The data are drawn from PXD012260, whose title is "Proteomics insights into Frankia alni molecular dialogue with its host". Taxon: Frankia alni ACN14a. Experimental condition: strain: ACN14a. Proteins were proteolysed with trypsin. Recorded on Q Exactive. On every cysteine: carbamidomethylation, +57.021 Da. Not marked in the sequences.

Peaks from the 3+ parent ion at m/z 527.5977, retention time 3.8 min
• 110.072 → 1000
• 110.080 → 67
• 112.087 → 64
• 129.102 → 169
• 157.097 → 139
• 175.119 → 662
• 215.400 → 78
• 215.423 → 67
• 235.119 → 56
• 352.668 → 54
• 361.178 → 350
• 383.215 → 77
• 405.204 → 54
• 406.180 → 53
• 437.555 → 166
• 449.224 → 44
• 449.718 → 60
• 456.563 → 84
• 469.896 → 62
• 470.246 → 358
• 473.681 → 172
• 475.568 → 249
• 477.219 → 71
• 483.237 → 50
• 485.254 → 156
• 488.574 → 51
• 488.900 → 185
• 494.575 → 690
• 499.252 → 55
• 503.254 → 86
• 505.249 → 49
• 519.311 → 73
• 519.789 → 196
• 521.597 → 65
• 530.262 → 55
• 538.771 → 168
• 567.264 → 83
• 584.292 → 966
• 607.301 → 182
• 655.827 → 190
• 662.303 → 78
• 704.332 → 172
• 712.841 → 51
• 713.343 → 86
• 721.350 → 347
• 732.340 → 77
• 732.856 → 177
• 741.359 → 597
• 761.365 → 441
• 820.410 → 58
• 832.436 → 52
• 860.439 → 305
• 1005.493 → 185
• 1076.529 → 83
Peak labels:
110.072,Imm-H
112.087,Imm-R-NH3
129.102,a(2)
157.097,b(2)
175.119,y(1)
235.119,internal PH
352.668,y(6)-NH3^2+
361.178,y(6)^2+
383.215,y(3)
456.563,y(13)^3+
470.246,y(4)
475.568,y(14)^3+
494.575,y(15)^3+
499.252,b(11)^2+
503.254,y(9)^2+
505.249,b(6)
521.597,parent-H2O^3+
530.262,y(10)-NH3^2+
538.771,y(10)^2+
567.264,y(5)-NH3
584.292,y(5)
607.301,y(11)^2+
655.827,y(12)^2+
704.332,y(6)-NH3
712.841,y(14)^2+
713.343,y(14)^2+ 13C
721.350,y(6)
741.359,y(15)^2+
761.365,b(9)
820.410,y(7)
860.439,b(10)
1005.493,y(9)
1076.529,y(10)
Proposed sequence: VGGGPHAGQVHNSAHR
Conf.: 99%
Molecular formula: C65H101N27O20 | Intensity explained: 80% | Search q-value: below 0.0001 | From protein: DNA 3'-5' helicase (FRAAL1185, Q0RRH2) | Precursor neutral mass: 1579.771 Da